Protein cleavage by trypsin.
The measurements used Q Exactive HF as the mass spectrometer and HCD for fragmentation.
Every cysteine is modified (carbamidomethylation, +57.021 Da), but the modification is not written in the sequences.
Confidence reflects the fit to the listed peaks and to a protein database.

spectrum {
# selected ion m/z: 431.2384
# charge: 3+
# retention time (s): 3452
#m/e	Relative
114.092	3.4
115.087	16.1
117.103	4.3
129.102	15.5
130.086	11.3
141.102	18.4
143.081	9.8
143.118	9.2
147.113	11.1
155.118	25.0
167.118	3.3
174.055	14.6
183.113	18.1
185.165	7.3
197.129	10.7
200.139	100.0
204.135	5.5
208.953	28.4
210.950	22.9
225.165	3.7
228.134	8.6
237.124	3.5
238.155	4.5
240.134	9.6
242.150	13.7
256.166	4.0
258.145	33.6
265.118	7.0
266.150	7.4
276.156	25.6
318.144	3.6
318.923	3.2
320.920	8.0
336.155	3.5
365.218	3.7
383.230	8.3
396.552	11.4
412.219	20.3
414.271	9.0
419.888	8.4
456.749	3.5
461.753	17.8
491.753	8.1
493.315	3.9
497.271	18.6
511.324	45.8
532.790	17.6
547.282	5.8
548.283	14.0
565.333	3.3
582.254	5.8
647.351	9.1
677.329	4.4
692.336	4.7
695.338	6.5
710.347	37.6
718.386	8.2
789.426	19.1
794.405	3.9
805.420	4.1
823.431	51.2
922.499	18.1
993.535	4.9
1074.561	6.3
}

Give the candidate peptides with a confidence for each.
NIAAVIYRDEK
ID confidence: 99%

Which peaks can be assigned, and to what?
{"115.09": "int. AA-CO", "129.10": "y1-H2O", "130.09": "y1-NH3", "143.08": "int. AA", "147.11": "y1", "200.14": "a2", "228.13": "b2", "242.15": "int. AAV", "256.17": "int. IAA", "258.15": "y2-H2O", "276.16": "y2", "412.22": "y6++", "461.75": "y7++", "497.27": "y8++", "532.79": "y9++", "547.28": "y4", "548.28": "int. IYRD", "565.33": "b6-NH3", "692.34": "y5-H2O", "710.35": "y5", "805.42": "y6-H2O", "823.43": "y6", "922.50": "y7", "993.54": "y8"}

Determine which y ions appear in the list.
y1, y2, y4, y5, y6, y7, y8 and y9.

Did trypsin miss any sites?
1, C-terminal to R8.

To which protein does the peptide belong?
Protein HHL1, chloroplastic (HHL1, Q8LDL0, Arabidopsis thaliana), residues 130 to 140 (shared; other genes: 2).

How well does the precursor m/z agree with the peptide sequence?
Since the calculated m/z is 431.2383, the error works out to +0.1 ppm.